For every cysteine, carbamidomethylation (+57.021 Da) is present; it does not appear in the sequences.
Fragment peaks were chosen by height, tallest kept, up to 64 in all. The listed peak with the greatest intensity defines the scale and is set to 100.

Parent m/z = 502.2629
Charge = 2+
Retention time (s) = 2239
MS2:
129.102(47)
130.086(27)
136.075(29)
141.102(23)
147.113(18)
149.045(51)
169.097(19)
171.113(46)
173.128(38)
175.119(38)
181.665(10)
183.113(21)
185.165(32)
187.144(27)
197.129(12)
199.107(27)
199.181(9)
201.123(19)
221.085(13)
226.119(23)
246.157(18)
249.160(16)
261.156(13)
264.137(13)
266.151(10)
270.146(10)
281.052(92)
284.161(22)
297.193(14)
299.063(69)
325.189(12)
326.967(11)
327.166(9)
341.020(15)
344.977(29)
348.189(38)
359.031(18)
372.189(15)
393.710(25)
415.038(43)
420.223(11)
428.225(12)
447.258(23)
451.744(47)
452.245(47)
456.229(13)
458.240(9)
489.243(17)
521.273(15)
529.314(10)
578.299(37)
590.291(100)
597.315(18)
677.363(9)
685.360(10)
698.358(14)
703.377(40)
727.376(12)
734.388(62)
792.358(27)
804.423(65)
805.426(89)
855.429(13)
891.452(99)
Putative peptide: TPAGVMVSNK, probability 90%
Mods: none | Elemental formula: C42H74N12O14S | Precursor error: -5.5 ppm | Matched intensity: 33% | Bond coverage: 9 of 9 | Measured neutral mass: 1002.511 Da | Order taken from the database: none
Fragment matches: 805.426 (y(8)+); 734.388 (y(7)+); 452.245 (y(9)++ M+1); 451.744 (y(9)++); 129.102 (y(1)-H2O+); 171.113 (a(2)+); 348.189 (y(3)+); 578.299 (y(5)+); 199.107 (b(2)+); 130.086 (y(1)-NH3+); 447.258 (y(4)+); 226.119 (PAG internal); 147.113 (y(1)+); 261.156 (y(2)+); 456.229 (PAGVM internal); 325.189 (PAGV internal); 270.146 (b(3)+); 327.166 (b(4)+); 677.363 (y(6)+)

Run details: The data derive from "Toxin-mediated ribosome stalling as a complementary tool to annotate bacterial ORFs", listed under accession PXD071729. The biological source of the sample is Mycobacterium tuberculosis H37Rv. The digesting enzyme was trypsin. For these measurements the instrument was Orbitrap Eclipse.